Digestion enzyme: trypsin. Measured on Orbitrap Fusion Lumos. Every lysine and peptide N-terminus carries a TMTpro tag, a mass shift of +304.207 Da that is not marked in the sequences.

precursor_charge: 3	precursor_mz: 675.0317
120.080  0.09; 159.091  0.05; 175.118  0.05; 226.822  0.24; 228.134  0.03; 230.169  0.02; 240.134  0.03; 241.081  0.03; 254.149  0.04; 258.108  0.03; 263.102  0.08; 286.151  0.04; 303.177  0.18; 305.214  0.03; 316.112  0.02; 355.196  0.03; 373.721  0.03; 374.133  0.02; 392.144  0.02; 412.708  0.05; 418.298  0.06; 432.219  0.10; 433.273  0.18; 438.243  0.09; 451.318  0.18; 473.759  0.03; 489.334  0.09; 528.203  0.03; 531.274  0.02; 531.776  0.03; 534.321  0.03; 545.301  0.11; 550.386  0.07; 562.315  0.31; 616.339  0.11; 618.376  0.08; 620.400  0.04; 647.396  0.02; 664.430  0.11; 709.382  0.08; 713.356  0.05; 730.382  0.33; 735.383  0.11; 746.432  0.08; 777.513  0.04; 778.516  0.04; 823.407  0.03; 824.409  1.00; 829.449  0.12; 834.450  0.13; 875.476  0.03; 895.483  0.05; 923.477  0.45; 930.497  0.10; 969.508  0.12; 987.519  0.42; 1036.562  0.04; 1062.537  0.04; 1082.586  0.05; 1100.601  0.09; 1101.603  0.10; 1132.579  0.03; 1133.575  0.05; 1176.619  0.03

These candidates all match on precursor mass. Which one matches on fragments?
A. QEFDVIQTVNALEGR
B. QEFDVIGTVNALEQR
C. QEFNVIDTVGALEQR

The answer is QEFDVIGTVNALEQR, option B. The counts of b and y ions that match are 10 for A, 16 for B and 9 for C.

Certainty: 99%
Fragment annotation:
120.080	imm. F
175.118	y1
258.108	internal-EQ
263.102	internal-FD
286.151	y2-NH3
303.177	y2
305.214	cleaved tag
374.133	internal-EFD-H2O
392.144	internal-EFD
432.219	y3
433.273	b1
534.321	a2
545.301	y4
562.315	b2
616.339	y5
709.382	b3
713.356	y6-NH3
730.382	y6
824.409	b4
829.449	y7
895.483	a5
923.477	b5
930.497	y8
969.508	y9-H2O
987.519	y9
1036.562	b6
1082.586	y10-H2O
1100.601	y10
1101.603	y10 13C
1176.619	b8-H2O